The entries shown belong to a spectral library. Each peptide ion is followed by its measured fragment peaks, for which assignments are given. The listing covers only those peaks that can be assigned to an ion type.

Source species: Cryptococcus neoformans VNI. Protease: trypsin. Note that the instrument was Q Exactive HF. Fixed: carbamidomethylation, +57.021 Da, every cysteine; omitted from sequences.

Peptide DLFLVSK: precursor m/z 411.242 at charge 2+
201.123 [999] (a2)
593.365 [406] (y5)
234.145 [199] (y2)
229.118 [194] (b2)
333.213 [157] (y3)
446.297 [152] (y4)
120.081 [138] (F immonium)
86.097 [105] (L/I immonium)
261.159 [84] (internal LF)
233.165 [53] (internal LF-CO)
147.113 [41] (y1)
216.134 [39] (y2-H2O)
376.186 [33] (b3)
88.040 [26] (a1)
129.102 [25] (y1-H2O)
360.228 [22] (internal FLV)
84.081 [15] (K-NH3 immonium)
72.081 [12] (V immonium)
187.108 [11] (internal VS)
447.259 [11] (internal FLVS)
130.086 [10] (y1-NH3)
Confidence: confident, 99%